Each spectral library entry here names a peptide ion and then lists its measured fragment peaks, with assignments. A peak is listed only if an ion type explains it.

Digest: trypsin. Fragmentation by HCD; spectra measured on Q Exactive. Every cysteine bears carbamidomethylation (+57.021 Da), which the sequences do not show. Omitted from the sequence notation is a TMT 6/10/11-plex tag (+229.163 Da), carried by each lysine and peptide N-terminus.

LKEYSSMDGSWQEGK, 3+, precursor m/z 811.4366
m=101.072;h=5 "immonium Q"
m=136.077;h=6 "immonium Y"
m=159.093;h=32 "immonium W"
m=230.173;h=100 "cleaved tag"
m=315.263;h=5 "a1"
m=343.257;h=5 "b1"
m=376.280;h=22 "y1"
m=415.286;h=17 "b3++"
m=433.302;h=49 "y2"
m=496.815;h=6 "b4++"
m=540.333;h=15 "b5++"
m=562.346;h=36 "y3"
m=583.851;h=15 "b6++"
m=649.371;h=6 "b7++"
m=673.380;h=14 "y4-NH3"
m=690.407;h=25 "y4"
m=706.886;h=38 "b8++"
m=735.398;h=21 "b9++"
m=769.907;h=12 "b10-H2O++"
m=778.912;h=21 "b10++"
m=805.431;h=5 "prec-H2O+++"
m=805.765;h=9 "prec-NH3+++"
m=829.563;h=6 "b3"
m=876.484;h=7 "y5"
m=1020.541;h=15 "y7"
m=1412.754;h=7 "b8"
m=1556.806;h=5 "b10"
Probability: 99%

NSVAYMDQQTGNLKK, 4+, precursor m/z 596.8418
m=101.072;h=11 "immonium Q"
m=104.054;h=25 "immonium M"
m=136.077;h=70 "immonium Y"
m=219.082;h=3 "MD-CO internal"
m=230.172;h=44 "cleaved tag"
m=244.095;h=9 "DQ internal"
m=247.077;h=5 "MD internal"
m=344.216;h=9 "b1"
m=367.274;h=15 "y2++"
m=376.279;h=24 "y1"
m=403.254;h=6 "a2"
m=410.142;h=4 "YMD internal"
m=413.239;h=3 "b2-H2O"
m=423.817;h=10 "y3++"
m=431.249;h=31 "b2"
m=480.839;h=9 "y4++"
m=502.323;h=12 "a3"
m=509.350;h=40 "y5++"
m=512.305;h=3 "b3-H2O"
m=530.319;h=42 "b3"
m=559.874;h=48 "y6++"
m=573.361;h=6 "a4"
m=601.357;h=100 "b4"
m=614.897;h=5 "y7-H2O++"
m=615.392;h=13 "y7-NH3++"
m=623.904;h=19 "y7++"
m=678.925;h=3 "y8-H2O++"
m=679.421;h=19 "y8-NH3++"
m=687.934;h=6 "y8++"
m=736.426;h=13 "a5"
m=736.938;h=4 "y9-NH3++"
m=745.447;h=10 "y9++"
m=764.421;h=47 "b5"
m=810.967;h=4 "y10++"
m=895.460;h=7 "b6"
m=1010.491;h=9 "b7"
Probability: 99%

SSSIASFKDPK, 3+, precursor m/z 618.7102
m=120.082;h=20 "immonium F"
m=230.173;h=67 "cleaved tag"
m=289.210;h=6 "a1"
m=317.206;h=10 "b1"
m=376.243;h=4 "a2"
m=376.279;h=24 "y1"
m=404.238;h=5 "b2"
m=463.276;h=4 "a3"
m=473.299;h=5 "KD internal"
m=473.333;h=100 "y2"
m=491.271;h=12 "b3"
m=576.362;h=5 "a4"
m=590.366;h=4 "y6++"
m=604.356;h=9 "b4"
m=613.037;h=5 "prec-NH3+++"
m=620.366;h=3 "FKD internal"
m=625.884;h=5 "y7++"
m=633.883;h=7 "b8++"
m=675.394;h=11 "b5"
m=691.397;h=50 "b9++"
m=707.400;h=3 "SFKD internal"
m=734.432;h=3 "a6"
m=762.426;h=4 "b6"
Probability: 99%